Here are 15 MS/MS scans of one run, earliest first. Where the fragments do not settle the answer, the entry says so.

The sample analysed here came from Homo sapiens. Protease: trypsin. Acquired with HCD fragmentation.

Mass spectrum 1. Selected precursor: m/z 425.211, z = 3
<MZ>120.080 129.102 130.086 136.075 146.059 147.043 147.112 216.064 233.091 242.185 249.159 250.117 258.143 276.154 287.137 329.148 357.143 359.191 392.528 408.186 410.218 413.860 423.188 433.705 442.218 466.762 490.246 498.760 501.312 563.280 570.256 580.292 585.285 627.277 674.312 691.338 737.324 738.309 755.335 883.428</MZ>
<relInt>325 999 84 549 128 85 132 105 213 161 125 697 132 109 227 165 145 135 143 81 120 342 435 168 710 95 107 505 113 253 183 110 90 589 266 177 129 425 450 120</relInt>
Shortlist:
* NYLKQGFM(ox)EK, probability 0.99
Mods: oxidation on M8 | Monoisotopic mass: 1272.6173 Da | Organism: Homo sapiens | Neutral mass: 1272.611 Da
Ion assignments: 129.102 -> y1-H2O; 442.218 -> y7^2+; 250.117 -> a2; 627.277 -> y5; 136.075 -> imm Y; 498.760 -> y8^2+; 755.335 -> y6; 423.188 -> y3; 738.309 -> y6-NH3; 120.080 -> imm F; 563.280 -> y5-CH4SO; 570.256 -> y4; 691.338 -> y6-CH4SO; 433.705 -> y7-NH3^2+; 242.185 -> LK internal; 359.191 -> y3-CH4SO; 258.143 -> y2-H2O; 147.112 -> y1; 737.324 -> y6-H2O; 410.218 -> y7-CH4SO^2+; 883.428 -> y7; 580.292 -> y9^2+; 276.154 -> y2; 490.246 -> y8-NH3^2+; 466.762 -> y8-CH4SO^2+; 130.086 -> y1-NH3

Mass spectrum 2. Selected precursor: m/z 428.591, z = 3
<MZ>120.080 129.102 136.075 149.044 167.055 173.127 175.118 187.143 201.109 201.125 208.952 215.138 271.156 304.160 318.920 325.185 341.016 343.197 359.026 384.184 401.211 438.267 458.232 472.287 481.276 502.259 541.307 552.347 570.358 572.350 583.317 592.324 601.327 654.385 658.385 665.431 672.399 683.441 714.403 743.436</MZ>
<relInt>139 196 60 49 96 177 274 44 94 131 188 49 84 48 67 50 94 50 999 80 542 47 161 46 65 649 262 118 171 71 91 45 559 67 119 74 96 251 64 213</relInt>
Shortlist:
* (carb)-IRTRIVTPER, probability 0.90
Mods: carbamylation on the N-terminus | Monoisotopic mass: 1282.7470 Da | Organism: Homo sapiens | Neutral mass: 1282.751 Da
Ion assignments: 502.259 -> y4; 601.327 -> y5; 401.211 -> y3; 175.118 -> y1; 129.102 -> a1; 201.109 -> y3^2+; 583.317 -> y5-H2O; 384.184 -> y3-NH3; 714.403 -> y6; 304.160 -> y2

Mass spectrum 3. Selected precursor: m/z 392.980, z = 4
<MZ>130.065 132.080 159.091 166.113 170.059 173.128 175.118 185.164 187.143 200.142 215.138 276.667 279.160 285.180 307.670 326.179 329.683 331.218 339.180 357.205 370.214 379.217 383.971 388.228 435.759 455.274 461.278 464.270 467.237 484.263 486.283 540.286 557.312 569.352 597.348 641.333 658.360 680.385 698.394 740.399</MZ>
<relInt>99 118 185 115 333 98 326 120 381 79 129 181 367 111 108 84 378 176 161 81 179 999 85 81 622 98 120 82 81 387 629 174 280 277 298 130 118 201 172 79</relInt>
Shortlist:
* (ac)-WKAGLTIVTPERR, probability 0.90
Mods: acetylation on the N-terminus | Monoisotopic mass: 1567.8835 Da | Organism: Homo sapiens | Neutral mass: 1567.891 Da
Ion assignments: 379.217 -> y6^2+; 486.283 -> y8^2+; 435.759 -> y7^2+; 187.143 -> LT-CO internal; 329.683 -> y5^2+; 279.160 -> y4^2+; 175.118 -> y1; 557.312 -> y4; 159.091 -> imm W; 370.214 -> y6-H2O^2+; 331.218 -> y2; 540.286 -> y4-NH3; 339.180 -> b2-H2O; 641.333 -> y5-NH3; 215.138 -> LT internal; 658.360 -> y5; 166.113 -> y2^2+; 467.237 -> b4-H2O; 740.399 -> y6-NH3

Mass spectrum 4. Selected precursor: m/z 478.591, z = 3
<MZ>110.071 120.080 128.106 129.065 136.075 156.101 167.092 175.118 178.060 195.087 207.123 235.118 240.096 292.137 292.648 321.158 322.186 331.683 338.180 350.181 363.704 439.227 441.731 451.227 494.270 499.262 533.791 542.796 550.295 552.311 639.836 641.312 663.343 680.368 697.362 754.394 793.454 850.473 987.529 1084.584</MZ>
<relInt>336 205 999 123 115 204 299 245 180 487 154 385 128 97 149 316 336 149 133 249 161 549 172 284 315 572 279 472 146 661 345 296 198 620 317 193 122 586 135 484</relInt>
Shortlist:
* (ac)-IGHPHGLQITYR, probability 0.99
Mods: acetylation on the N-terminus | Monoisotopic mass: 1432.7575 Da | Organism: Homo sapiens | Neutral mass: 1432.751 Da
Ion assignments: 128.106 -> a1; 552.311 -> y4; 680.368 -> y5; 850.473 -> y7; 439.227 -> y3; 195.087 -> GH internal; 1084.584 -> y9; 542.796 -> y9^2+; 235.118 -> HP internal; 639.836 -> y11^2+; 110.071 -> imm H; 322.186 -> a3; 321.158 -> b6^2+; 494.270 -> y8^2+; 167.092 -> GH-CO internal; 641.312 -> b6; 533.791 -> y9-H2O^2+; 350.181 -> b3; 175.118 -> y1; 156.101 -> b1; 663.343 -> y5-NH3; 754.394 -> b7; 441.731 -> b8^2+; 207.123 -> HP-CO internal; 331.683 -> y5-H2O^2+; 292.648 -> b5^2+; 987.529 -> y8; 338.180 -> y2; 793.454 -> y6; 136.075 -> imm Y; 292.137 -> GHP internal

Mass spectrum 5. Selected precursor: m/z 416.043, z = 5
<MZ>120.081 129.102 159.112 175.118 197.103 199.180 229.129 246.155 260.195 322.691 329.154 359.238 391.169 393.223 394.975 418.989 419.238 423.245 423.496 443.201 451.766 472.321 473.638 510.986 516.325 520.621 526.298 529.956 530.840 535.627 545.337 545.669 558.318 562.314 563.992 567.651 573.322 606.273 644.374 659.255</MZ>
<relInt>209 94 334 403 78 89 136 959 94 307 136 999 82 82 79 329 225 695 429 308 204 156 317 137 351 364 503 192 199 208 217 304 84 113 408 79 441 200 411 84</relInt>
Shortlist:
* GRDNSQFLRRKFVLLAR, probability 0.99
Mods: none | Monoisotopic mass: 2075.1865 Da | Organism: Homo sapiens | Neutral mass: 2075.179 Da
Ion assignments: 359.238 -> y3; 246.155 -> y2; 573.322 -> b14^3+; 175.118 -> y1; 516.325 -> y12^3+; 473.638 -> y11^3+; 443.201 -> b4; 545.669 -> y13^3+ isotope; 545.337 -> y13^3+; 120.081 -> imm F; 535.627 -> b13^3+; 472.321 -> y4; 329.154 -> b3; 229.129 -> y2-NH3; 197.103 -> b2-NH3

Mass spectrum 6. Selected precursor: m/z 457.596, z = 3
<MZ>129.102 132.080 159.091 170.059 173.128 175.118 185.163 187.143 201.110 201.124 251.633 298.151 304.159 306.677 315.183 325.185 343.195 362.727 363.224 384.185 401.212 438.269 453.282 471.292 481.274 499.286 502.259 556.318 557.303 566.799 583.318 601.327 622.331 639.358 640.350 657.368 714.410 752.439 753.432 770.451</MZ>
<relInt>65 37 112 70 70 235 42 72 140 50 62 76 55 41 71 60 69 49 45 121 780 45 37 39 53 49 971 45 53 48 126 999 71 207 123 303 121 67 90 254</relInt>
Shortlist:
* WKAGLTIVTPER, probability 0.99
Mods: none | Monoisotopic mass: 1369.7718 Da | Organism: Homo sapiens | Neutral mass: 1369.766 Da
Ion assignments: 601.327 -> y5; 502.259 -> y4; 401.212 -> y3; 657.368 -> b6; 770.451 -> b7; 175.118 -> y1; 639.358 -> b6-H2O; 201.110 -> y3^2+; 583.318 -> y5-H2O; 714.410 -> y6; 384.185 -> y3-NH3; 159.091 -> imm W; 753.432 -> b7-NH3; 298.151 -> b2-NH3; 315.183 -> b2; 173.128 -> VT-CO internal; 343.195 -> AGLT internal; 752.439 -> b7-H2O; 251.633 -> y4^2+; 304.159 -> y2; 201.124 -> VT internal; 556.318 -> b5

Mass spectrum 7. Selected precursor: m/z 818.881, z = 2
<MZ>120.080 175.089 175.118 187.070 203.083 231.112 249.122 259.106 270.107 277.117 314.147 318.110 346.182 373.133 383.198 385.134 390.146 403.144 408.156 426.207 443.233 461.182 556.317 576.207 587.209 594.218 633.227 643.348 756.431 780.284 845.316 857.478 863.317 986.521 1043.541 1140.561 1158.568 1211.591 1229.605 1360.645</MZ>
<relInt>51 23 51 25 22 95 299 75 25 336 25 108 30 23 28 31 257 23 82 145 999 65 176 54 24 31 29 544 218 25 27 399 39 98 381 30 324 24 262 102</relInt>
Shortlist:
* EFMADGETISLPGNR, probability 0.99
Mods: none | Monoisotopic mass: 1635.7563 Da | Organism: Homo sapiens | Neutral mass: 1635.747 Da
Ion assignments: 443.233 -> y4; 643.348 -> y6; 857.478 -> y8; 1043.541 -> y10; 277.117 -> b2; 1158.568 -> y11; 249.122 -> a2; 1229.605 -> y12; 390.146 -> b3-H2O; 756.431 -> y7; 556.317 -> y5; 426.207 -> y4-NH3; 318.110 -> MAD internal; 1360.645 -> y13; 986.521 -> y9; 408.156 -> b3; 259.106 -> b2-H2O; 461.182 -> b4-H2O; 576.207 -> b5-H2O; 120.080 -> imm F; 175.118 -> y1; 863.317 -> b8-H2O; 594.218 -> b5; 346.182 -> y3; 1140.561 -> y11-H2O; 633.227 -> b6-H2O; 780.284 -> b7; 187.070 -> AD internal; 1211.591 -> y12-H2O; 175.089 -> MA-CO internal; 373.133 -> ADGE internal; 403.144 -> DGET internal; 203.083 -> MA internal

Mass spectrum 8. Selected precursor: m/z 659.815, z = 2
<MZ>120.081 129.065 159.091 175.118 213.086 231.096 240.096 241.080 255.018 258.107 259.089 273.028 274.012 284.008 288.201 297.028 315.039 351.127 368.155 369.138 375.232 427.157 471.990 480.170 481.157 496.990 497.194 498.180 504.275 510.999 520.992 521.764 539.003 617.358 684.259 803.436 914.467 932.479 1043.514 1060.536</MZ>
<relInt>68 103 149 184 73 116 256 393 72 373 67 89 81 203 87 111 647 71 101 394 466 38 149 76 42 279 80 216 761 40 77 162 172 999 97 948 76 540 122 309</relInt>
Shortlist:
* EQ(deam)QEWLESLR, probability 0.45
* EQQEWLESLR via the M+1 peak, probability 0.30
* EQQ(deam)EWLESLR, probability 0.20
Organism: Homo sapiens | Neutral mass: 1317.615 Da
Ion assignments for the leading candidate: 617.358 -> y5; 803.436 -> y6; 504.275 -> y4; 932.479 -> y7; 375.232 -> y3; 369.138 -> b3-H2O; 241.080 -> b2-H2O; 258.107 -> Q(deam)Q internal; 1060.536 -> y8; 498.180 -> b4-H2O; 175.118 -> y1; 521.764 -> y8-H2O^2+; 159.091 -> imm W; 1043.514 -> y8-NH3; 231.096 -> a2; 684.259 -> b5-H2O; 288.201 -> y2; 914.467 -> y7-H2O; 259.089 -> b2

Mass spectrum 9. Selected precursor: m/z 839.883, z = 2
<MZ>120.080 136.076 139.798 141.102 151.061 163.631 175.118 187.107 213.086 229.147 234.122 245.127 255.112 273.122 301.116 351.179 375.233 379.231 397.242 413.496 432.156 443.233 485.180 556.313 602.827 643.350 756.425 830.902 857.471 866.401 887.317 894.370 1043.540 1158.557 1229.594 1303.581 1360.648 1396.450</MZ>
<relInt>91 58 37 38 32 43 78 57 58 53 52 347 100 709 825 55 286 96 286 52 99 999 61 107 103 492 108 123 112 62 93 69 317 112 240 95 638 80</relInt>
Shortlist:
* (ac)-EFMADGETISLPGNR, probability 0.99
Mods: acetylation on the N-terminus | Monoisotopic mass: 1677.7668 Da | Organism: Homo sapiens | Neutral mass: 1677.751 Da
Ion assignments: 443.233 -> y4; 301.116 -> b2-H2O; 1360.648 -> y13; 643.350 -> y6; 1043.540 -> y10; 1229.594 -> y12; 830.902 -> prec-H2O^2+; 857.471 -> y8; 1158.557 -> y11; 756.425 -> y7; 556.313 -> y5; 432.156 -> b3-H2O; 120.080 -> imm F; 175.118 -> y1

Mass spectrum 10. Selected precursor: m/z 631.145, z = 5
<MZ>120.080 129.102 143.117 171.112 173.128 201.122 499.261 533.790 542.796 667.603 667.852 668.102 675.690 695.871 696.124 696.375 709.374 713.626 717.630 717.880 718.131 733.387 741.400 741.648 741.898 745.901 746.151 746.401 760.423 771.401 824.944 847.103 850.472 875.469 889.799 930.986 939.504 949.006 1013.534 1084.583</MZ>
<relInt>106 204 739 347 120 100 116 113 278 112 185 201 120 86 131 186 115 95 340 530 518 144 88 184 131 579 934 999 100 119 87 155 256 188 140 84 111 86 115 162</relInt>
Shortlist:
* AVISIKDLNATFQTEKIGHPHGLQITYR via the M+1 peak, probability 0.90
Mods: none | Monoisotopic mass: 3149.6986 Da | Organism: Homo sapiens | Neutral mass: 3150.689 Da (M+1 peak)
Ion assignments: 143.117 -> a2; 171.112 -> b2; 542.796 -> y9^2+; 850.472 -> y7; 875.469 -> y15^2+; 696.375 -> y12^2+; 1084.583 -> y9; 847.103 -> y22^3+; 889.799 -> y23^3+; 675.690 -> y17^3+; 709.374 -> y18^3+; 533.790 -> y9-H2O^2+; 939.504 -> y16^2+; 120.080 -> imm F; 760.423 -> y13^2+; 824.944 -> y14^2+; 930.986 -> y16-NH3^2+

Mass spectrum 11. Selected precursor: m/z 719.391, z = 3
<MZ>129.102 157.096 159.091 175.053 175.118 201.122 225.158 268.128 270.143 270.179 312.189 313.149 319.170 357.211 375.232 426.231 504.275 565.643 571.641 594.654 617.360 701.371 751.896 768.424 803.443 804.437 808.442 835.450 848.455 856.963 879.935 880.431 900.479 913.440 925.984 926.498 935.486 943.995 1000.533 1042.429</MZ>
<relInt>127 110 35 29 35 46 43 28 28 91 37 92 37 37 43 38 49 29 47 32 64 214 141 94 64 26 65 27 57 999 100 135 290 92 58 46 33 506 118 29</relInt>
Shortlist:
* GVLSSPLTPLNRLTASTESGR, probability 0.90
Mods: none | Monoisotopic mass: 2155.1597 Da | Organism: Homo sapiens | Neutral mass: 2155.151 Da
Ion assignments: 856.963 -> y16^2+; 943.995 -> y18^2+; 900.479 -> y17^2+; 701.371 -> y13^2+; 751.896 -> y14^2+; 129.102 -> a2; 1000.533 -> y19^2+; 157.096 -> b2; 270.179 -> b3; 808.442 -> y15^2+; 848.455 -> y16-NH3^2+; 201.122 -> LS internal; 426.231 -> b5-H2O; 357.211 -> b4; 312.189 -> PLT internal; 319.170 -> y3; 175.118 -> y1; 935.486 -> y18-NH3^2+

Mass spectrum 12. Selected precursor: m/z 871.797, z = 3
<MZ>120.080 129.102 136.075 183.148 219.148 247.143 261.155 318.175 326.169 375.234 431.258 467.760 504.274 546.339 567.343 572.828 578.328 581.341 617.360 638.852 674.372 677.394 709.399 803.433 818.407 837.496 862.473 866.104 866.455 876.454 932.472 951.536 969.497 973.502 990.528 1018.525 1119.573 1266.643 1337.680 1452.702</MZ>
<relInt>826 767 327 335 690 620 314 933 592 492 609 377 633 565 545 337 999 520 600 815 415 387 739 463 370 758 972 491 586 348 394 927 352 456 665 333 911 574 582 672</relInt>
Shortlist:
* RLLYYKNPLDAFEQGQVFLGNK, probability 0.99
Mods: none | Monoisotopic mass: 2612.3751 Da | Organism: Homo sapiens | Neutral mass: 2612.369 Da
Ion assignments: 578.328 -> y5; 862.473 -> y8; 318.175 -> y3; 951.536 -> b7; 1119.573 -> y10; 120.080 -> imm F; 638.852 -> b10^2+; 129.102 -> y1-H2O; 837.496 -> b6; 709.399 -> b5; 219.148 -> VF-CO internal; 1452.702 -> y13; 990.528 -> y9; 247.143 -> VF internal; 431.258 -> y4; 326.169 -> PLD internal; 1337.680 -> y12; 1266.643 -> y11; 546.339 -> b4; 581.341 -> b9^2+; 973.502 -> y9-NH3; 674.372 -> b11^2+; 677.394 -> y6; 467.760 -> b7-NH3^2+; 876.454 -> b14^2+; 572.828 -> b9-NH3^2+; 1018.525 -> b17^2+; 136.075 -> imm Y; 261.155 -> y2

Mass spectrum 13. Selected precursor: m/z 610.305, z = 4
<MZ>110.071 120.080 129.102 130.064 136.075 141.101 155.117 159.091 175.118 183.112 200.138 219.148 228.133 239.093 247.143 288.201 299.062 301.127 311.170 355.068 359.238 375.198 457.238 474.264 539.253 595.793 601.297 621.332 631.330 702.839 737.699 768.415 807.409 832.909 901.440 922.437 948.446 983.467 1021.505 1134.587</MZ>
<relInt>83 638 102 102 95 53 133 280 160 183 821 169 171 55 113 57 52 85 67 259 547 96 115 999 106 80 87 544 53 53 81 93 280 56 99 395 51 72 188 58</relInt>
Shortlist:
* NLFVYHESGKEIVDWFN(deam)ALR, probability 0.99
Mods: deamidation on N17 | Monoisotopic mass: 2437.2066 Da | Organism: Homo sapiens | Neutral mass: 2437.191 Da
Ion assignments: 474.264 -> b4; 200.138 -> a2; 120.080 -> imm F; 359.238 -> y3; 621.332 -> y5; 922.437 -> y7; 159.091 -> imm W; 807.409 -> y6; 1021.505 -> y8; 228.133 -> b2; 219.148 -> FV-CO internal; 175.118 -> y1; 457.238 -> b4-NH3; 247.143 -> FV internal; 901.440 -> y15^2+; 375.198 -> b3; 136.075 -> imm Y; 601.297 -> y15^3+; 301.127 -> YH internal; 110.071 -> imm H; 737.699 -> y18^3+; 311.170 -> y5^2+; 1134.587 -> y9; 288.201 -> y2; 832.909 -> y14^2+

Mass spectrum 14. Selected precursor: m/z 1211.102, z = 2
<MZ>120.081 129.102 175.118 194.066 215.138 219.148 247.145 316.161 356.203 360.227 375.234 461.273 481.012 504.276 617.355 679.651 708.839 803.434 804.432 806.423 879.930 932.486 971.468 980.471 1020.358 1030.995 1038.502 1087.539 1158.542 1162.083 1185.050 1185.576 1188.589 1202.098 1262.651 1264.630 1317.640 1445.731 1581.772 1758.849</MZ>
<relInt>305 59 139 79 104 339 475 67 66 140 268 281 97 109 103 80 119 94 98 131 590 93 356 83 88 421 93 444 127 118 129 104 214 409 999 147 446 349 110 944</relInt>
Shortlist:
* (ac)-FVLTC(cam)PSEKEQQEWLESLR, probability 0.90
Mods: acetylation on the N-terminus and carbamidomethylation on C5 | Monoisotopic mass: 2420.1682 Da | Organism: Homo sapiens | Neutral mass: 2420.189 Da
Ion assignments: 1758.849 -> y14; 879.930 -> y14^2+; 1317.640 -> y10; 1202.098 -> prec-H2O^2+; 1445.731 -> y11; 120.081 -> imm F; 375.234 -> y3; 1188.589 -> y9; 175.118 -> y1; 504.276 -> y4; 215.138 -> LT internal; 617.355 -> y5; 804.432 -> y6 isotope; 803.434 -> y6; 932.486 -> y7

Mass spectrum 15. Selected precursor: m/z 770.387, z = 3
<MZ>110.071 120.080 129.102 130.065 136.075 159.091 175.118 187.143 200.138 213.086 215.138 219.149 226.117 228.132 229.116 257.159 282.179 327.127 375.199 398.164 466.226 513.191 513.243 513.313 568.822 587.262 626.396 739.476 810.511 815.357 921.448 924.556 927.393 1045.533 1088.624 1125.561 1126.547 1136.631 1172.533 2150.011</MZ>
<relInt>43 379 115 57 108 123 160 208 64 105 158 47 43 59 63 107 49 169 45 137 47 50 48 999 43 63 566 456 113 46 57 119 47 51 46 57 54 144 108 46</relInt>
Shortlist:
* TLENELDELDPDNALLPAGLR via the M+1 peak, probability 0.75
* TLEN(deam)ELDELDPDNALLPAGLR, probability 0.15
The extra dalton could be deamidation or an isotope peak.
Organism: Homo sapiens | Neutral mass: 2308.139 Da (M+1 peak)
Ion assignments for the leading candidate: 513.313 -> y5; 626.396 -> y6; 739.476 -> y7; 187.143 -> a2; 327.127 -> PDN internal; 175.118 -> y1; 215.138 -> b2; 1136.631 -> y11; 398.164 -> PDNA internal; 924.556 -> y9; 810.511 -> y8; 1172.533 -> b10; 257.159 -> y5^2+; 213.086 -> DP internal; 587.262 -> b5; 229.116 -> LD internal; 282.179 -> LPA internal; 927.393 -> b8-NH3; 226.117 -> PAG internal; 568.822 -> y11^2+